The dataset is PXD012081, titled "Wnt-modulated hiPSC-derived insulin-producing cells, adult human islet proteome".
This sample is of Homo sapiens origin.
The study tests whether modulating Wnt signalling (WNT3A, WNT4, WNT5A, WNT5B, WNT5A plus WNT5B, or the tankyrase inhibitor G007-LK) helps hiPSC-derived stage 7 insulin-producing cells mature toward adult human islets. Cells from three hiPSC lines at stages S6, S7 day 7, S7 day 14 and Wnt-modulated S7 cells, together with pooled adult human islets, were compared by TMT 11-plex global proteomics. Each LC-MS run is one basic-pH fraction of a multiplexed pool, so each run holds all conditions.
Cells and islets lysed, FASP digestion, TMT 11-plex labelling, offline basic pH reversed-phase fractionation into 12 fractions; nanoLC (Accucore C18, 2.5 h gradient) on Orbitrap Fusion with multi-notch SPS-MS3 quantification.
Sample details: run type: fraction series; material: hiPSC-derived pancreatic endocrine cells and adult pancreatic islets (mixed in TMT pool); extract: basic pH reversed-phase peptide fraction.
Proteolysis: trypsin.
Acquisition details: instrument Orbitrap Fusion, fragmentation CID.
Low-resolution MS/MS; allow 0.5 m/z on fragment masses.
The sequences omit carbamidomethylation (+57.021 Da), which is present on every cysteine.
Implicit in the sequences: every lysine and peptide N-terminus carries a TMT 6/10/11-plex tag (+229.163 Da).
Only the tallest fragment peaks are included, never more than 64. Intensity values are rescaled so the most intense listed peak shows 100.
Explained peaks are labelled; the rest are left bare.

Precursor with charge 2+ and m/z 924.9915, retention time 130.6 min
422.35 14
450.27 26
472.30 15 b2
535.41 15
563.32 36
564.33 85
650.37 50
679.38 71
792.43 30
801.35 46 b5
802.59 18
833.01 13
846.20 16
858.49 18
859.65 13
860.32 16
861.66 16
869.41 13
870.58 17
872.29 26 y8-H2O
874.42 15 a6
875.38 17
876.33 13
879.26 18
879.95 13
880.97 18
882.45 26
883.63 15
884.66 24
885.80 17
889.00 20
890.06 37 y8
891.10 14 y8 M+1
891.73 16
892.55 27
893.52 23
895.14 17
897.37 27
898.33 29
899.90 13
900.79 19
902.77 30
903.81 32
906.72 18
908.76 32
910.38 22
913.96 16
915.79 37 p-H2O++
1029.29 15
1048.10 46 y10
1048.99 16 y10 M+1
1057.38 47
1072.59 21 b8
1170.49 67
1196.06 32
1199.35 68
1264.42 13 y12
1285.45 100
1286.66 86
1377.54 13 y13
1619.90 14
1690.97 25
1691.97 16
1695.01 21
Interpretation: LELTDTGLLSGSEER, probability 45%
Observed mass: 1847.968 Da